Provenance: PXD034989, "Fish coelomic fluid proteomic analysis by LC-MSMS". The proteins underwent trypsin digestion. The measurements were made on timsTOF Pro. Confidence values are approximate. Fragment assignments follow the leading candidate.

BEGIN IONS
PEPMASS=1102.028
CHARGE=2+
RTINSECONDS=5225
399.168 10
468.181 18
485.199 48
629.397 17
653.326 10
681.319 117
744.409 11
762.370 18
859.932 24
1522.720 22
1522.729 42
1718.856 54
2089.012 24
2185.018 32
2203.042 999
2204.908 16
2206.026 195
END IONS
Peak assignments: 485.199 (b5), 629.397 (y5), 653.326 (a7), 681.319 (b7), 859.932 (y14^2+), 1522.729 (y12), 1718.856 (y14), 2089.012 (y18), 2203.042 (precursor)
Interpretation: NPDASPVPWC[Carbamidomethyl]YTADLLVER
Confidence: 60%
Runners-up: another sequence or form, probability 40%
Precursor neutral mass: 2202.041 Da